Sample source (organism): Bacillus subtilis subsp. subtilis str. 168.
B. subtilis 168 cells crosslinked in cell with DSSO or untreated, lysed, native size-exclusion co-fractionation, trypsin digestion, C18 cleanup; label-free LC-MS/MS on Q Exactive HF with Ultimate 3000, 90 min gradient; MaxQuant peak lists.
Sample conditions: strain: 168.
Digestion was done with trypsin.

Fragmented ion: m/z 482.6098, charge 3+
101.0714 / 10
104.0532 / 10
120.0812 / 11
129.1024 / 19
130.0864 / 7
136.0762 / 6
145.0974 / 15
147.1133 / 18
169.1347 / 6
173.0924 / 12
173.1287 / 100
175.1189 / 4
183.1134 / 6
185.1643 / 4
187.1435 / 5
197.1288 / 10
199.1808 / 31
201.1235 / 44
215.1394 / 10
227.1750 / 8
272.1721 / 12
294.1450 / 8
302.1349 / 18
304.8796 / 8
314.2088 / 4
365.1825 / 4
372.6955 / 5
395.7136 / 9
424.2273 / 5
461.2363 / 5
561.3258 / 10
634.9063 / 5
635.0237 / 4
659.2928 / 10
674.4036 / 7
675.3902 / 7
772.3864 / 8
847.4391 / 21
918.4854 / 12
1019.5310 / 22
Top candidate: TVIITAGN[Deamidated]GAFKPR (0.98)
Mods: deamidation on N8; Molecular formula: C65H108N18O19; Calculated monoisotopic mass: 1444.8038 Da; Precursor error: +2.6 ppm; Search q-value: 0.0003; From protein: Ferredoxin--NADP reductase 2 (yumC, O05268); Position in protein: 114-127; Measured neutral mass: 1444.808 Da; Stretches of unproven order: T1-V2, G9-K12
What each peak is:
101.0714 / 10 (n/a)
104.0532 / 10 (n/a)
120.0812 / 11 (F immonium)
129.1024 / 19 (n/a)
130.0864 / 7 (n/a)
136.0762 / 6 (n/a)
145.0974 / 15 (int. TA-CO)
147.1133 / 18 (n/a)
169.1347 / 6 (n/a)
173.0924 / 12 (int. TA)
173.1287 / 100 (a2)
175.1189 / 4 (y1)
183.1134 / 6 (b2-H2O)
185.1643 / 4 (n/a)
187.1435 / 5 (int. IT-CO)
197.1288 / 10 (int. IT-H2O)
199.1808 / 31 (int. II-CO)
201.1235 / 44 (b2)
215.1394 / 10 (int. IT)
227.1750 / 8 (int. II)
272.1721 / 12 (y2)
294.1450 / 8 (n/a)
302.1349 / 18 (n/a)
304.8796 / 8 (n/a)
314.2088 / 4 (b3)
365.1825 / 4 (n/a)
372.6955 / 5 (n/a)
395.7136 / 9 (y7^2+)
424.2273 / 5 (y8^2+)
461.2363 / 5 (n/a)
561.3258 / 10 (n/a)
634.9063 / 5 (n/a)
635.0237 / 4 (n/a)
659.2928 / 10 (n/a)
674.4036 / 7 (n/a)
675.3902 / 7 (y6)
772.3864 / 8 (n/a)
847.4391 / 21 (y8)
918.4854 / 12 (y9)
1019.5310 / 22 (y10)